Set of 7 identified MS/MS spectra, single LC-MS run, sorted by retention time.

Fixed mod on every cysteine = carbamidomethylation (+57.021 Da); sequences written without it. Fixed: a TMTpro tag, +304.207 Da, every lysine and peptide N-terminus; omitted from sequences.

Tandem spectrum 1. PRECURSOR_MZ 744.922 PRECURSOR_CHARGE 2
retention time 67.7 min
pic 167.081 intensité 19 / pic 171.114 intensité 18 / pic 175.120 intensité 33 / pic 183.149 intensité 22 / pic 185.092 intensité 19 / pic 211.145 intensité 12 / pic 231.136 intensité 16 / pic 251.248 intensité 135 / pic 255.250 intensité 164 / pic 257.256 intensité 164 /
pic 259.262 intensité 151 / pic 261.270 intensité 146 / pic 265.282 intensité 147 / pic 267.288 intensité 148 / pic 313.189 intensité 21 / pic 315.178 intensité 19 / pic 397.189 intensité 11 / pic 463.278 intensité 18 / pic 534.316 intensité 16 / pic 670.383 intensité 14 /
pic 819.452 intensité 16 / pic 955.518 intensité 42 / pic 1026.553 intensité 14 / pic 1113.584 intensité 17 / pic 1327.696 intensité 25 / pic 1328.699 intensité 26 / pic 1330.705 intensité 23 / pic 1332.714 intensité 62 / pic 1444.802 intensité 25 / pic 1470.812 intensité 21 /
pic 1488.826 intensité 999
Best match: ASAPSTPLSPTR
Certainty: 0.90
Other contenders: none in contention
Theoretical neutral mass: 1487.8268 Da; Taxon: Cricetulus griseus; Measured neutral mass: 1487.829 Da; Order not shown by the fragments: P4-T6, P7-T11
Fragment matches: 175.120 is y(1); 463.278 is b(2); 534.316 is b(3); 670.383 is y(6); 819.452 is b(6); 955.518 is y(9); 1026.553 is y(10); 1113.584 is y(11); 1488.826 is p

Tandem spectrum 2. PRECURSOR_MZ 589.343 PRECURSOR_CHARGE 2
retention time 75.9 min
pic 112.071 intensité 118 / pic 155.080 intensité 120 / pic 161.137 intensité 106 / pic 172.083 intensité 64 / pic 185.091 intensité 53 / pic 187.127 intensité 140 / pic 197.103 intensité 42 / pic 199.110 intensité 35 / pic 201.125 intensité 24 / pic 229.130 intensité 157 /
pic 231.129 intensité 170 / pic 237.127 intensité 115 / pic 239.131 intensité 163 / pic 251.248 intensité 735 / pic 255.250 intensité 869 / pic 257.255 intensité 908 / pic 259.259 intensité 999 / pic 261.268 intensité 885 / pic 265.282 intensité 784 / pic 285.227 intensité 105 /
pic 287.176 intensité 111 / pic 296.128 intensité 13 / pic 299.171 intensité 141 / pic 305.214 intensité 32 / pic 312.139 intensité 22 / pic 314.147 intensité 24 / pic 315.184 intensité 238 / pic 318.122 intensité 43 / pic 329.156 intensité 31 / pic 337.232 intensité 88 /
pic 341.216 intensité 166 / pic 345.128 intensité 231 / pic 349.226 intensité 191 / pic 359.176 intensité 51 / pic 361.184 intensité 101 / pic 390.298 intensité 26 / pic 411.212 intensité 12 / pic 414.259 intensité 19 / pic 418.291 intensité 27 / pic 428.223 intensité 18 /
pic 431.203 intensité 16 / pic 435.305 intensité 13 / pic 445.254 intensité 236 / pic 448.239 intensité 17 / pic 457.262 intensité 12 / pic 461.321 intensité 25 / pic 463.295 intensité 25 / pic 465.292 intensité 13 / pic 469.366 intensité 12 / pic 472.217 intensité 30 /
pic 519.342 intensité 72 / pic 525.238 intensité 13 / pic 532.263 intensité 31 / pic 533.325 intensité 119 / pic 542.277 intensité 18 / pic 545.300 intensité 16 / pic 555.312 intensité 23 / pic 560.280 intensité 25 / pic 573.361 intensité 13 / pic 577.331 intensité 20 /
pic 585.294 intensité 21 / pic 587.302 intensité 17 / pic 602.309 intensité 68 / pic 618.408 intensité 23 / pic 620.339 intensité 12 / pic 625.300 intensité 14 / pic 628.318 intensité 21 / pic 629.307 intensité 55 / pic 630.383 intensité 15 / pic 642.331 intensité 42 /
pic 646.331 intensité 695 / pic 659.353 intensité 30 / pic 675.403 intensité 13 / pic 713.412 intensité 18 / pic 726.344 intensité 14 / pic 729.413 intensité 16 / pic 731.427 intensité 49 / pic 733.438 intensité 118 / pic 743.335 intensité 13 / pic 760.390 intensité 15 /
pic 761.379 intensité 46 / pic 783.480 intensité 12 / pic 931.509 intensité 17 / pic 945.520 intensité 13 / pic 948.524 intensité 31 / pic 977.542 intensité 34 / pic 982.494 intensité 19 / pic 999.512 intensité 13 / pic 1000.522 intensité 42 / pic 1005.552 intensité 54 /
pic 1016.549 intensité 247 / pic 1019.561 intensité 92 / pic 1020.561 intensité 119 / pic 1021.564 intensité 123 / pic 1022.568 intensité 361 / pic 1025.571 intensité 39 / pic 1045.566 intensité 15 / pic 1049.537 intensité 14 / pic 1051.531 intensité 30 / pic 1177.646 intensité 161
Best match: LTVDVNGR
Certainty: 0.90
Other contenders: none in contention
Theoretical neutral mass: 1176.6787 Da; Measured neutral mass: 1176.671 Da; Order not shown by the fragments: V5-R8
Fragment matches: 305.214 is cleaved tag; 329.156 is y(3)-NH3; 390.298 is a(1); 418.291 is b(1); 428.223 is y(4)-NH3; 445.254 is y(4); 519.342 is b(2); 542.277 is y(5)-H2O; 560.280 is y(5); 618.408 is b(3); 642.331 is y(6)-NH3; 659.353 is y(6); 733.438 is b(4); 760.390 is y(7)

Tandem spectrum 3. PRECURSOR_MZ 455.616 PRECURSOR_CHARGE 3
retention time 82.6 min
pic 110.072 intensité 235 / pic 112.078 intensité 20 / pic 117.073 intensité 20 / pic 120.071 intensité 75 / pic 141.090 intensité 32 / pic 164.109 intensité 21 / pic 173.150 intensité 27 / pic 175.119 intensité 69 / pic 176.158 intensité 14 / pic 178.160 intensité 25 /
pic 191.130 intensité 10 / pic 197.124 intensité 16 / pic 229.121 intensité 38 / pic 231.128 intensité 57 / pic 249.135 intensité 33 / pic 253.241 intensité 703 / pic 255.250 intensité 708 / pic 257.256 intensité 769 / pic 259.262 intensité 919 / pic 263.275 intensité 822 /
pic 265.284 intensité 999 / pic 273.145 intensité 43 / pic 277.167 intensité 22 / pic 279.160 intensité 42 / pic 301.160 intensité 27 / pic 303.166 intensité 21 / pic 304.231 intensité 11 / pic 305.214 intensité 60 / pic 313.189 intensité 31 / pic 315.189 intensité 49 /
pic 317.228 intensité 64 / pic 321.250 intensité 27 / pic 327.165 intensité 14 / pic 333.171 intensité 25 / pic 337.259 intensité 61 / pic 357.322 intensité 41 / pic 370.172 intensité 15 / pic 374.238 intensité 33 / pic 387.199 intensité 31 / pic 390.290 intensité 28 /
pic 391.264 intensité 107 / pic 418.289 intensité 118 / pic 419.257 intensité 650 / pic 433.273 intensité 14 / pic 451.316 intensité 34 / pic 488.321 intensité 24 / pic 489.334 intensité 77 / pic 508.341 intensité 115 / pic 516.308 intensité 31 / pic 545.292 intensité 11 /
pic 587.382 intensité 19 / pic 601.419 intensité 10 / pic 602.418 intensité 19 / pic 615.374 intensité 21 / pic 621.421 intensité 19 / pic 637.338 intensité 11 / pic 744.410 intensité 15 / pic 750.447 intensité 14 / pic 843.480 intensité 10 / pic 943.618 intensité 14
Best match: NPVELGK
Certainty: 0.90
Other contenders: none in contention
Theoretical neutral mass: 1363.8320 Da; Taxon: Cricetulus griseus; Measured neutral mass: 1363.826 Da; Order not shown by the fragments: none
Fragment matches: 305.214 is cleaved tag; 391.264 is a(1); 419.257 is b(1); 451.316 is y(1); 488.321 is a(2); 508.341 is y(2); 516.308 is b(2); 587.382 is a(3); 615.374 is b(3); 621.421 is y(3); 744.410 is b(4)

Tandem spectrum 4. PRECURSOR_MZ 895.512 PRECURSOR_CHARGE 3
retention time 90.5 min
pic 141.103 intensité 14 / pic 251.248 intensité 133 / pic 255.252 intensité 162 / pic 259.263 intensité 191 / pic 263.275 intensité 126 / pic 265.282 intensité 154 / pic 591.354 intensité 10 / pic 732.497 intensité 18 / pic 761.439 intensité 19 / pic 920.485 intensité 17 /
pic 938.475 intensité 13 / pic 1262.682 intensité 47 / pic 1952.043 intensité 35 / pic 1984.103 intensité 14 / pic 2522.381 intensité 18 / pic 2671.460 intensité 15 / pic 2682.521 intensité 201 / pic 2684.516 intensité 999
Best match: TQQSKPQDASCLPALK
Certainty: 0.90
Other contenders: none in contention
Theoretical neutral mass: 2683.5149 Da; Measured neutral mass: 2683.514 Da; Order not shown by the fragments: T1-K5, P6-D8, A9-C11, P13-K16
Fragment matches: 591.354 is b(5) 2+; 732.497 is y(4); 761.439 is b(8) 2+; 920.485 is b(11) 2+; 2684.516 is p

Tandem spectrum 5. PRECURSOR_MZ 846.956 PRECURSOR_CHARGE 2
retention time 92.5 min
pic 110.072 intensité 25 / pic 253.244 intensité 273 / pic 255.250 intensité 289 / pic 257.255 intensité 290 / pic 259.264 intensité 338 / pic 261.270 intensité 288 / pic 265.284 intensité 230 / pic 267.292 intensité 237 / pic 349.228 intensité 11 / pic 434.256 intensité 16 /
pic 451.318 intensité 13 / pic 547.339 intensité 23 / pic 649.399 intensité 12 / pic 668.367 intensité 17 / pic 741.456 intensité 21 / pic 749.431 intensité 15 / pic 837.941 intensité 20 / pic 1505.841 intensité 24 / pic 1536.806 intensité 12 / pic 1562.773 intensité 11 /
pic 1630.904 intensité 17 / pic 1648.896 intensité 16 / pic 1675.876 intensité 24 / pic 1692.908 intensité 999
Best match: EITTFEGCK
Certainty: 0.90
Other contenders: none in contention
Theoretical neutral mass: 1691.9050 Da; Measured neutral mass: 1691.897 Da; Order not shown by the fragments: F5-E6, G7-C8
Fragment matches: 434.256 is b(1); 451.318 is y(1); 547.339 is b(2); 668.367 is y(3); 749.431 is b(4); 837.941 is p-H2O 2+; 1692.908 is p

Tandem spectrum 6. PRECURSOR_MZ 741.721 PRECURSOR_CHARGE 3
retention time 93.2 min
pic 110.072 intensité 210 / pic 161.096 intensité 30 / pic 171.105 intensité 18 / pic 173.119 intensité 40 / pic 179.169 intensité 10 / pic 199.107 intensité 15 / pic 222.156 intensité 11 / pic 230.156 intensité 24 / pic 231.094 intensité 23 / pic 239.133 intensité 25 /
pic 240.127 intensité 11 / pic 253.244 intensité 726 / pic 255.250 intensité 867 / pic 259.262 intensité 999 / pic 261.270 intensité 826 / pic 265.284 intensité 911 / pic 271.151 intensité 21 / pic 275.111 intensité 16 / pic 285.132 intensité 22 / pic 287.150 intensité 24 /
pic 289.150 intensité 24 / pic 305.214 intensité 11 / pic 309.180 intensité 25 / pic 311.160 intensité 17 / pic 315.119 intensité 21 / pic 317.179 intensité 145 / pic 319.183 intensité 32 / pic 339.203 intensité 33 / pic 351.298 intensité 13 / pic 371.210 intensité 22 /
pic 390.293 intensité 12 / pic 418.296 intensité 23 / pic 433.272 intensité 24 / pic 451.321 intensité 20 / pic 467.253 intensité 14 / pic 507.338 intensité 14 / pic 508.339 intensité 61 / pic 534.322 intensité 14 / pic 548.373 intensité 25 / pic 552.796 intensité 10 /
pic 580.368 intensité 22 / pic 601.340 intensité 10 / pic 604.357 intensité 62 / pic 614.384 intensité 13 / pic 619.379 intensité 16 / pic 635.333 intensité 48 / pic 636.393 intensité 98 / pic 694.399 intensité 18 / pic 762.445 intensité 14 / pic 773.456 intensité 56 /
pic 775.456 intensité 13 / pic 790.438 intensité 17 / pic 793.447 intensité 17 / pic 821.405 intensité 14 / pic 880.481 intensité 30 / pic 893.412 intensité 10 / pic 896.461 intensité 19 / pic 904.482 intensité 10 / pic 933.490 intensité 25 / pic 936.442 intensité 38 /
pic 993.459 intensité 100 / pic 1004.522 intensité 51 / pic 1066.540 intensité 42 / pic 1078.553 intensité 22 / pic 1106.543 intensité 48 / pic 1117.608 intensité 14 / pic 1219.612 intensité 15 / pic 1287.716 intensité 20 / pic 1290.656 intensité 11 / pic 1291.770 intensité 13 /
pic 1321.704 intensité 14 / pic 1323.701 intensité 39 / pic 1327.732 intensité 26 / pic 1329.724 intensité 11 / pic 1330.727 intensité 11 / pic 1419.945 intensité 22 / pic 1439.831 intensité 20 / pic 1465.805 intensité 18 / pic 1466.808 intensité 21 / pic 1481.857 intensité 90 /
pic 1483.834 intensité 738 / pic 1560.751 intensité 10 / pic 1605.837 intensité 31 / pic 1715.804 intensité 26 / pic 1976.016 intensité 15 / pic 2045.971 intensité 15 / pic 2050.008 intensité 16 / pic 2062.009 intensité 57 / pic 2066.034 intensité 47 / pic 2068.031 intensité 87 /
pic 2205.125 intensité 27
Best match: QSDWDGIIACHQGK
Certainty: 0.90
Other contenders: none in contention
Theoretical neutral mass: 2222.1399 Da; Measured neutral mass: 2222.141 Da; Order not shown by the fragments: S2-D3
Fragment matches: 110.072 is imm H; 305.214 is cleaved tag; 433.272 is b(1); 451.321 is y(1); 467.253 is y(5) 2+; 508.339 is y(2); 619.379 is y(3)-NH3; 635.333 is b(3); 636.393 is y(3); 773.456 is y(4); 821.405 is b(4); 933.490 is y(5); 936.442 is b(5); 993.459 is b(6); 1004.522 is y(6); 1078.553 is a(7); 1106.543 is b(7); 1117.608 is y(7); 1219.612 is b(8); 1287.716 is y(9); 1290.656 is b(9); 1715.804 is b(12)
Likely interfering peptide: LGEWNEK (2+), giving 604.357 is b(3); 694.399 is y(3); 790.438 is b(4); 880.481 is y(4); 904.482 is b(5); 1066.540 is y(6)

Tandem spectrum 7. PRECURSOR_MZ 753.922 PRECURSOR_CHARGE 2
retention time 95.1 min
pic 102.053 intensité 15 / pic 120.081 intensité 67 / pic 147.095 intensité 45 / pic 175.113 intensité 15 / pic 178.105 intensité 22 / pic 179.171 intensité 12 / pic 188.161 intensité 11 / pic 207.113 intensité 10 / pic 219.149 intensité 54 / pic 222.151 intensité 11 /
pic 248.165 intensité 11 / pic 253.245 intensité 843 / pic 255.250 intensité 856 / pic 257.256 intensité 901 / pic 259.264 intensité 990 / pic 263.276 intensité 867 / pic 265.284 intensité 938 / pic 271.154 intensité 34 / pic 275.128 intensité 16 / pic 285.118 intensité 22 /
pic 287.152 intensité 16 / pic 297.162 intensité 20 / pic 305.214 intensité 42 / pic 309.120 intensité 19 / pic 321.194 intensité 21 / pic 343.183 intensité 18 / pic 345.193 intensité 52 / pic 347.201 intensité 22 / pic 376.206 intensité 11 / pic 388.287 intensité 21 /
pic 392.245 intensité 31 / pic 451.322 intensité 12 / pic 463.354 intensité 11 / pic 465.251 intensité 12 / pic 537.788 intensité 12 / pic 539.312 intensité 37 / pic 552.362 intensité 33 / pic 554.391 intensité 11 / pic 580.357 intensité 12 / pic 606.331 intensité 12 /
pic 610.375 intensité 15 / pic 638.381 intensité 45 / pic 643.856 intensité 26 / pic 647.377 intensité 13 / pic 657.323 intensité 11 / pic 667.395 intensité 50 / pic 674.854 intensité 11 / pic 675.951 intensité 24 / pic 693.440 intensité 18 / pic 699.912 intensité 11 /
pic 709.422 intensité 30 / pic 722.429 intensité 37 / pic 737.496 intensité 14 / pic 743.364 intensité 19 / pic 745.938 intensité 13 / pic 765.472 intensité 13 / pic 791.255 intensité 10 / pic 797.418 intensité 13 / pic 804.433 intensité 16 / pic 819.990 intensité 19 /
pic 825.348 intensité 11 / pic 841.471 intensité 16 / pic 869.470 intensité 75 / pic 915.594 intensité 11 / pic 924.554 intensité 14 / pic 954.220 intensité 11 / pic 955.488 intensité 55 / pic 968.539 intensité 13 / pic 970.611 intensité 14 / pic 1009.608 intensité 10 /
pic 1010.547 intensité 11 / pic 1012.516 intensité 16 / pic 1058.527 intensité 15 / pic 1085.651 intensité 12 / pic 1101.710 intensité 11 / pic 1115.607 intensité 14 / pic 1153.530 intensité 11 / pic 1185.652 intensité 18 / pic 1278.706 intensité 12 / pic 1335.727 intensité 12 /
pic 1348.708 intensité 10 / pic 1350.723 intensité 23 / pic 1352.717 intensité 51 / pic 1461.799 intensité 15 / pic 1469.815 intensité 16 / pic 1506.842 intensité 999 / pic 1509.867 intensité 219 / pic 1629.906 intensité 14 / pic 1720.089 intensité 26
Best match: SFVAMDTK
Certainty: 0.90
Other contenders: none in contention
Theoretical neutral mass: 1505.8409 Da; Measured neutral mass: 1505.829 Da; Order not shown by the fragments: none
Fragment matches: 120.081 is imm F; 305.214 is cleaved tag; 392.245 is b(1); 451.322 is y(1); 539.312 is b(2); 552.362 is y(2); 638.381 is b(3); 667.395 is y(3); 709.422 is b(4); 869.470 is y(5); 955.488 is b(6); 968.539 is y(6); 1115.607 is y(7); 1506.842 is p

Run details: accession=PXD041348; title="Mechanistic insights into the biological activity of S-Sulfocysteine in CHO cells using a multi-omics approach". Source species: Cricetulus griseus. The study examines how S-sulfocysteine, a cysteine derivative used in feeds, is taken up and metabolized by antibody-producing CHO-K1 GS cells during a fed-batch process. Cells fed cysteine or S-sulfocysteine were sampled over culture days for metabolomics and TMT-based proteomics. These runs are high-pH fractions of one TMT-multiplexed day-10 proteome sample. Sample conditions: run type: fraction series; strain: CHO-K1 GS; material: cells; extract: tryptic peptides, high pH reversed-phase fraction; fraction: fraction 3. The digest was prepared with trypsin. Source instrument: timsTOF Pro.